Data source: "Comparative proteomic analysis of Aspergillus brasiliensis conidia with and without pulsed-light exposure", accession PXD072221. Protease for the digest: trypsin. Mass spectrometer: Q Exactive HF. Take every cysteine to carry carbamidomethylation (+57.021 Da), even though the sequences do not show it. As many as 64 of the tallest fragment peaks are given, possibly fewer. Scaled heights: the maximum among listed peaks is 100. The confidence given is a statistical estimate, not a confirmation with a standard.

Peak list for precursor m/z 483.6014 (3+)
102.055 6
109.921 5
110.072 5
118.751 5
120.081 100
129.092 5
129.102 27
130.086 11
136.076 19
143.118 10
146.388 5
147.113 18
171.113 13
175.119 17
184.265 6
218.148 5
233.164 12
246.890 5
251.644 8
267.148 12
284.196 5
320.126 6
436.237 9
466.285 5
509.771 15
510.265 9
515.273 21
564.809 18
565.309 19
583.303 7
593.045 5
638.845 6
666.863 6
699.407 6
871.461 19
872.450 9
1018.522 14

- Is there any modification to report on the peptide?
  No, there is none to report.

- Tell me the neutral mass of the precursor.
  1447.782 Da, which is the difference m/z − 1.00728 multiplied by 3.

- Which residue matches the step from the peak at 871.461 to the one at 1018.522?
  The distance between the peaks is 147.061, which fits the residue mass of phenylalanine (F), 147.068.

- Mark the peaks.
  147.113 [y1], 699.407 [y6], 871.461 [y8], 436.237 [y8++], 1018.522 [y9], 509.771 [y9++], 583.303 [y10++], 171.113 [b2], 284.196 [b3], 129.102 [y1-H2O], 130.086 [y1-NH3], 143.118 [a2], 320.126 [int FGD], 110.072 [imm. H], 120.081 [imm. F]

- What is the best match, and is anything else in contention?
  #1 IGLFFGDTHSVKK, very high, 99%

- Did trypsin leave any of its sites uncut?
  1, after K12.

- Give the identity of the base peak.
  That peak, m/z 120.081, is imm. F: the immonium ion of phenylalanine.